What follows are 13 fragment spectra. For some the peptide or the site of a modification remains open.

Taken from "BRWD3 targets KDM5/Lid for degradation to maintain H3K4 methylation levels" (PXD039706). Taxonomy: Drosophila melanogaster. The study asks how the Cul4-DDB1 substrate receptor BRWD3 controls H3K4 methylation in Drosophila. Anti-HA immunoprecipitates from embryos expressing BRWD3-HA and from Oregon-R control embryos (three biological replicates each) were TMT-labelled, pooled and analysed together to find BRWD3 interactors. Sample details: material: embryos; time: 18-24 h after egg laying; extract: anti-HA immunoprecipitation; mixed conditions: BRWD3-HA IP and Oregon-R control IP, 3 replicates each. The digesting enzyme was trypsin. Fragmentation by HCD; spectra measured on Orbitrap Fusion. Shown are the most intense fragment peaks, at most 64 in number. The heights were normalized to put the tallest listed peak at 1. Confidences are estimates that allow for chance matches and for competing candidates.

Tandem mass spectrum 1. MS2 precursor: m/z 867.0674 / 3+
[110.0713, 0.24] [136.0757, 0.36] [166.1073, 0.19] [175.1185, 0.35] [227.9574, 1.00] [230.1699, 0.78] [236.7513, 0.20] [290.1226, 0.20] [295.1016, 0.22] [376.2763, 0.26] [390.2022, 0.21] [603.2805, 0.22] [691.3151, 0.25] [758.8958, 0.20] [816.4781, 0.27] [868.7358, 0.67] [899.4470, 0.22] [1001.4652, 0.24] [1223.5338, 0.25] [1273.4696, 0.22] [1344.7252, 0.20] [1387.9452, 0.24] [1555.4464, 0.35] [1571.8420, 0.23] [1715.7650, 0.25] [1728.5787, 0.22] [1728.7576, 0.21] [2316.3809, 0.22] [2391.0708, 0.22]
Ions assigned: none made
Candidate: no confident match
Neutral mass: 2598.180 Da

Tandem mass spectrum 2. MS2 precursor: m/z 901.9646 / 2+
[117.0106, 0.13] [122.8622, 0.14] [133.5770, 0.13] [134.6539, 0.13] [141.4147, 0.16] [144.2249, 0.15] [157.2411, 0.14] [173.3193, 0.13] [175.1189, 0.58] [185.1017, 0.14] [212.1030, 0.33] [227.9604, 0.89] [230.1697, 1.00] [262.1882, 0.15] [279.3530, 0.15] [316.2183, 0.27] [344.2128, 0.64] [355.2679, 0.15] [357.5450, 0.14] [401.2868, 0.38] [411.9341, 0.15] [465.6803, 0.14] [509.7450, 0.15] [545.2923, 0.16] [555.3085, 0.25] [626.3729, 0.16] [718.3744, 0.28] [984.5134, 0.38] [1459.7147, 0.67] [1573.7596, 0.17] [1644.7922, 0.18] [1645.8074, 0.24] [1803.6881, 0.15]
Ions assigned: y1 = 175.1189 | y3 = 401.2868 | y8 = 984.5134 | y12 = 1459.7147 | b1 = 344.2128 | b3 = 555.3085 | b4 = 718.3744 | a1 = 316.2183 | internal PN = 212.1030 | whole tag = 230.1697
Candidate: (tmt)-NPNYTPNEQDILR
Probability: 0.90
PTMs: a TMT 6/10/11-plex tag on the N-terminus; Bond coverage: 6 of 12; Species: Drosophila melanogaster; Neutral mass: 1801.915 Da

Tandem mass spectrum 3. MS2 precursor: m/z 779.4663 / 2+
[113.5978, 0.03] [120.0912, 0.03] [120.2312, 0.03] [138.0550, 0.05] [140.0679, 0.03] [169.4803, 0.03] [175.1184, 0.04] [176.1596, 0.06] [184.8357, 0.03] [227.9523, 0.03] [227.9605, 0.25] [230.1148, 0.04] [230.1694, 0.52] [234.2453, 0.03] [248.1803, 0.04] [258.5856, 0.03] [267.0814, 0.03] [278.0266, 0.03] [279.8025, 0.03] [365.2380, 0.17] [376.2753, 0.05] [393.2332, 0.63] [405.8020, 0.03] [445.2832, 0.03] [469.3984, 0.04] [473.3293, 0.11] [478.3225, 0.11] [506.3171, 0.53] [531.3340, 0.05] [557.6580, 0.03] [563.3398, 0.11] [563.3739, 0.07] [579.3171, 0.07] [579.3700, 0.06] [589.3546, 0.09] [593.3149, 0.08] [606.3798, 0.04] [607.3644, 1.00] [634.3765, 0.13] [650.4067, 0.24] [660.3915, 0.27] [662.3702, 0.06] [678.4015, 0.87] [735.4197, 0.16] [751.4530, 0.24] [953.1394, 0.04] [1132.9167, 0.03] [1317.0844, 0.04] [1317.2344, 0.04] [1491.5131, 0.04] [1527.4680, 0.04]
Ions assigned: none made
Candidate: no reliable match
Neutral mass: 1556.918 Da

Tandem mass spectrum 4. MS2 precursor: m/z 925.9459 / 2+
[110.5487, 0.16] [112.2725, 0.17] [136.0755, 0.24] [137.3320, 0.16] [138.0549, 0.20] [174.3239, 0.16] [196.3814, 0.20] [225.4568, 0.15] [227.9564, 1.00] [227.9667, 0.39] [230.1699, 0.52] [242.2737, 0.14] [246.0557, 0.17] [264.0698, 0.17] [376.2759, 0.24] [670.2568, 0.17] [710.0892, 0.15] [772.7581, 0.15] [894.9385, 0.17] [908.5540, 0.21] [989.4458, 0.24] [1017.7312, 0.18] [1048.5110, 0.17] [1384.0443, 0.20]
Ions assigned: none made
Candidate: none found
Neutral mass: 1849.877 Da

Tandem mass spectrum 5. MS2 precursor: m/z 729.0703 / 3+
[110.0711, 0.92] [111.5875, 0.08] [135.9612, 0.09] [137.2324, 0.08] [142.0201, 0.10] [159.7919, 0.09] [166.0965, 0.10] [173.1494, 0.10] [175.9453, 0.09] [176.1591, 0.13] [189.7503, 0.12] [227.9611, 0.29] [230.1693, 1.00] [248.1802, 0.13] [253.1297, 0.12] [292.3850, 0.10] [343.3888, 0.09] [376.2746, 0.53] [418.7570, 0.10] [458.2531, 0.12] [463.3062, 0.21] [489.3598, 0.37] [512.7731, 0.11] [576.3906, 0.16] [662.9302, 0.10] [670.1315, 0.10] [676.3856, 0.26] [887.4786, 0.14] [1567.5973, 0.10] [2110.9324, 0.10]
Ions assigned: y1 = 376.2746 | y2 = 463.3062 | y3 = 576.3906 | b2 = 458.2531 | b6 = 887.4786 | b7^2 = 512.7731 | imm(H) = 110.0711 | whole tag = 230.1693
Candidate: (tmt)-NNLNTTHLENTQLSK(tmt)
Probability: 0.90
PTMs: a TMT 6/10/11-plex tag on the N-terminus and a TMT 6/10/11-plex tag on K15; Bond coverage: 6 of 14; Species: Drosophila melanogaster; Neutral mass: 2184.189 Da

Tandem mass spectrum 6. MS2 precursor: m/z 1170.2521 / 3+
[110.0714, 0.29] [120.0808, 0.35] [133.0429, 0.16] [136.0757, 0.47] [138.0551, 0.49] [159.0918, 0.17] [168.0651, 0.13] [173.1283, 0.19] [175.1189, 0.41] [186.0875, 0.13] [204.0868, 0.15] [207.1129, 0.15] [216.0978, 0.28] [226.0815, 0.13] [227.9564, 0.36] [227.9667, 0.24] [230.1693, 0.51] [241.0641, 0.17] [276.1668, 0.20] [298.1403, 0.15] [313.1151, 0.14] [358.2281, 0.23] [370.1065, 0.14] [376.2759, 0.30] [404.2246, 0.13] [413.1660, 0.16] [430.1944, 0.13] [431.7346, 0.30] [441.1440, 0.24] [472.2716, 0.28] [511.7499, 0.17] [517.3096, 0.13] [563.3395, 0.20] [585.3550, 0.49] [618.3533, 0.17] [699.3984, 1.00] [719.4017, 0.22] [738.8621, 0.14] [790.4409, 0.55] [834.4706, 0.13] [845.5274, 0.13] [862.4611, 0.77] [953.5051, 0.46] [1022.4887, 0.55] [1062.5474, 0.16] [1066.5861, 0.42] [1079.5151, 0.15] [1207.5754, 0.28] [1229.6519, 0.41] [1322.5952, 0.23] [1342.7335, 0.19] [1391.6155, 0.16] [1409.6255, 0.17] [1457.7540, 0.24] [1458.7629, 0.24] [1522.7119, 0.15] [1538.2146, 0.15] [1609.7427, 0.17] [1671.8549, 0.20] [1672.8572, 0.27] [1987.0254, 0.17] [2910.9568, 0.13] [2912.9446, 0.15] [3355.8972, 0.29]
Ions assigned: none made
Candidate: none found
Neutral mass: 3507.734 Da

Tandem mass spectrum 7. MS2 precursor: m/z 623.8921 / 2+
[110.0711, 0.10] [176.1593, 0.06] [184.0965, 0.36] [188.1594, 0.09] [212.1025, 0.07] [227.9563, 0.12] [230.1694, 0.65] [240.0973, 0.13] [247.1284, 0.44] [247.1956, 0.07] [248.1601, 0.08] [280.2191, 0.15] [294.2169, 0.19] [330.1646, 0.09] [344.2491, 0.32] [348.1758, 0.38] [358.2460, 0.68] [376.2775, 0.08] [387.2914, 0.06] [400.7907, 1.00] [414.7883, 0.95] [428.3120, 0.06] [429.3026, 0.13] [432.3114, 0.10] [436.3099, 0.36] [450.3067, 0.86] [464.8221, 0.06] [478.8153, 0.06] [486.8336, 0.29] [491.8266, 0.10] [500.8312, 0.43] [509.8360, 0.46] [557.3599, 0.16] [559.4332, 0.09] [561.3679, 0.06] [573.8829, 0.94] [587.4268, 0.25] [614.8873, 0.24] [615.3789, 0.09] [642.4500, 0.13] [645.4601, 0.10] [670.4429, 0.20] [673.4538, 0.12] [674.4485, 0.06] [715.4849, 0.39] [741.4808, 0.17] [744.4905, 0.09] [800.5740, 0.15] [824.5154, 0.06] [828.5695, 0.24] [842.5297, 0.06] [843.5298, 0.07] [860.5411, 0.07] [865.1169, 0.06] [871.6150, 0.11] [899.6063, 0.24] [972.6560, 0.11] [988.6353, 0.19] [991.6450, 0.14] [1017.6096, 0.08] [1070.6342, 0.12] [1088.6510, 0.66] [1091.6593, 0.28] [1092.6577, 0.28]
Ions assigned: none made
Candidate: none found
Neutral mass: 1245.770 Da

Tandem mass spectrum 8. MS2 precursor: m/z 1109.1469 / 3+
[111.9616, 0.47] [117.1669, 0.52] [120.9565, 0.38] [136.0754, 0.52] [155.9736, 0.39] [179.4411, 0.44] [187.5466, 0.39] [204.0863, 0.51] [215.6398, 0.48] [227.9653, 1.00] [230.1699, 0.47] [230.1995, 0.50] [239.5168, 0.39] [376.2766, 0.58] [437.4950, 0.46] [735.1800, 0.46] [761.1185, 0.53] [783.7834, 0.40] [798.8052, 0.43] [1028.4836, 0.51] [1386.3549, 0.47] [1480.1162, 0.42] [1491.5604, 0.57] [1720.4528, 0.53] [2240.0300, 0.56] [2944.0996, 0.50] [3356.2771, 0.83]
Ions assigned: none made
Candidate: unknown
Neutral mass: 3324.419 Da

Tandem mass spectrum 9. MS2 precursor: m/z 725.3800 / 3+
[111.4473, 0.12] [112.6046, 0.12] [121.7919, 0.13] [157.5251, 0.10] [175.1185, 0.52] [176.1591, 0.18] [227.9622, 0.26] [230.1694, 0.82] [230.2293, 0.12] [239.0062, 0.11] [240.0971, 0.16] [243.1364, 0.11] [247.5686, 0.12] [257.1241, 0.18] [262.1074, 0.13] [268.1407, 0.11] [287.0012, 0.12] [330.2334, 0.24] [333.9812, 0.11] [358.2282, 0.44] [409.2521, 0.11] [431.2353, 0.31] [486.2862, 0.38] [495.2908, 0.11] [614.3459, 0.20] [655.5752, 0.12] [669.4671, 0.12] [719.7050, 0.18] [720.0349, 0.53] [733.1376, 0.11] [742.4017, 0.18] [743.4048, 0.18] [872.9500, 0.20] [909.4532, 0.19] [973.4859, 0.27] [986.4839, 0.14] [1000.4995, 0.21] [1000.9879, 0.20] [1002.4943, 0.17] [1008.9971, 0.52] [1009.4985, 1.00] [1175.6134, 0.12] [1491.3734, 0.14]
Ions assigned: y1 = 175.1185 | y3 = 431.2353 | y7 = 1175.6134 | b1 = 358.2282 | b2 = 486.2862 | b3 = 614.3459 | b4 = 742.4017 | b12^2 = 1000.4995 | a1 = 330.2334 | precursor-NH3^3 = 719.7050 | whole tag = 230.1694
Candidate: (tmt)-QQQQQEEEK(tmt)EQQR
Probability: 0.80
Alternative assignments: other (0.20)
Neutral mass: 2173.118 Da

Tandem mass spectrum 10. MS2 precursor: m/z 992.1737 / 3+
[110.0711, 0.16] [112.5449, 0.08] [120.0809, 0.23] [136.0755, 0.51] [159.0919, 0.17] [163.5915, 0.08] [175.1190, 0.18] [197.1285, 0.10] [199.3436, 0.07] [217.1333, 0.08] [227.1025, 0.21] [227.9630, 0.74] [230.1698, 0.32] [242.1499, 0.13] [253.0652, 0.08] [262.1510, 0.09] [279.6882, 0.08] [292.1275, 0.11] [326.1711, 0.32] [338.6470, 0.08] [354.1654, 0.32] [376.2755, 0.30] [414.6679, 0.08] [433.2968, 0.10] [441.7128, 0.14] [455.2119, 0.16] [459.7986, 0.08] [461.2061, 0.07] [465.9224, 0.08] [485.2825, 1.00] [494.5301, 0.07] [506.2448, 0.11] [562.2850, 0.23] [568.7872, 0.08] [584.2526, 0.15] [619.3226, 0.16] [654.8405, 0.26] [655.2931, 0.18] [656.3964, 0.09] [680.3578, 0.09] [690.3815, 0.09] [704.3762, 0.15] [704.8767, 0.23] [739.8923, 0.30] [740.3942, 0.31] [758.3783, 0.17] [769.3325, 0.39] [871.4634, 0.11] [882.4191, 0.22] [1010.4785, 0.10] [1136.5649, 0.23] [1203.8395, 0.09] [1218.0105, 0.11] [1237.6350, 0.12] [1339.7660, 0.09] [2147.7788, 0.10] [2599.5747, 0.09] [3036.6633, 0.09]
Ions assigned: none made
Candidate: no reliable match
Neutral mass: 2973.499 Da

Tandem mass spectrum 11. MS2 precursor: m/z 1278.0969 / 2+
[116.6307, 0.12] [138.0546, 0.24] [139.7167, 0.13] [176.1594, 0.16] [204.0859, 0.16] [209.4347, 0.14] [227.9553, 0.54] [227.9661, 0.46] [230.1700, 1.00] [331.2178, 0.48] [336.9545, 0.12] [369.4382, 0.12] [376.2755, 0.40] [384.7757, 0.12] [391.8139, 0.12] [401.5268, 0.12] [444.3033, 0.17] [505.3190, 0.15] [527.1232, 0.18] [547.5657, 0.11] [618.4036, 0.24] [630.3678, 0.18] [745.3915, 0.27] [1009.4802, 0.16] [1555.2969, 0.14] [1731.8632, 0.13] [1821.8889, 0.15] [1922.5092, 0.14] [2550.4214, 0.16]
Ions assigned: y1 = 376.2755 | y2 = 505.3190 | y3 = 618.4036 | b1 = 331.2178 | b2 = 444.3033 | b4 = 630.3678 | b5 = 745.3915 | whole tag = 230.1700
Candidate: (tmt)-TIADDDDDGWTLC(cam)DDIEK(tmt)
Probability: 0.90
PTMs: a TMT 6/10/11-plex tag on the N-terminus, carbamidomethylation on C13 and a TMT 6/10/11-plex tag on K18; Bond coverage: 7 of 17; Species: Drosophila melanogaster; Neutral mass: 2554.179 Da

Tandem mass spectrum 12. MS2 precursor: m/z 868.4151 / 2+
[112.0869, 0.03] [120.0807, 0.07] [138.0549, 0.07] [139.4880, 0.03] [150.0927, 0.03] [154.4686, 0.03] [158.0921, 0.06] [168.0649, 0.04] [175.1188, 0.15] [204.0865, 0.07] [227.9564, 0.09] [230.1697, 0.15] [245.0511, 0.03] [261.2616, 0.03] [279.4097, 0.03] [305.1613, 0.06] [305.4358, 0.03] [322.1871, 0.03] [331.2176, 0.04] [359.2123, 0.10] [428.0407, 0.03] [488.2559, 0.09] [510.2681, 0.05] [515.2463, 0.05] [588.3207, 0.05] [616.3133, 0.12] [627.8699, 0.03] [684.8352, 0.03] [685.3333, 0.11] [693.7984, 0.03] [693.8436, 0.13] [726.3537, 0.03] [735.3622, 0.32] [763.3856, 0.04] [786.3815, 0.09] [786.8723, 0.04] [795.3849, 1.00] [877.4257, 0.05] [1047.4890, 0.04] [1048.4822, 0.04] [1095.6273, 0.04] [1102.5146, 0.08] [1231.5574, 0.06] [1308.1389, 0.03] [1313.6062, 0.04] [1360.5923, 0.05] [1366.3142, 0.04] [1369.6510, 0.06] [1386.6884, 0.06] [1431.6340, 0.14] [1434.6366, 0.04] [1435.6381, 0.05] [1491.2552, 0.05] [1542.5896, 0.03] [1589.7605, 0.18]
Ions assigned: none made
Candidate: no peptide assigned
Neutral mass: 1734.816 Da

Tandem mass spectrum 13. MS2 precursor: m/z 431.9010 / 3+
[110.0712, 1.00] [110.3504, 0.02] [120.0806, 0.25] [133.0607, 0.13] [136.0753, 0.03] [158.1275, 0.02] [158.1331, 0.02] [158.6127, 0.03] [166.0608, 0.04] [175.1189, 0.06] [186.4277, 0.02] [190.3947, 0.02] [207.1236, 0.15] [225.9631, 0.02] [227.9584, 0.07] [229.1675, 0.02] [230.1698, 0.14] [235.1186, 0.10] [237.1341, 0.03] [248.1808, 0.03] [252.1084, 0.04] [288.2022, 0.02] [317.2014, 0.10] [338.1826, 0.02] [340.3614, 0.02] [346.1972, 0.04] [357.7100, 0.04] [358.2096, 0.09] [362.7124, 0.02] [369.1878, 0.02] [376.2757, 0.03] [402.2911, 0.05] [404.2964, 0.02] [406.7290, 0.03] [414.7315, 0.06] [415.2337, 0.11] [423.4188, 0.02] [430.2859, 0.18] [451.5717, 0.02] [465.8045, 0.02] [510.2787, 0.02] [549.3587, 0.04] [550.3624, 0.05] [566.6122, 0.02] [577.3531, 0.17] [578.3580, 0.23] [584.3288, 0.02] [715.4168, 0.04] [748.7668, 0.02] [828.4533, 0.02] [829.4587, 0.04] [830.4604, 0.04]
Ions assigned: none made
Candidate: unknown
Neutral mass: 1292.681 Da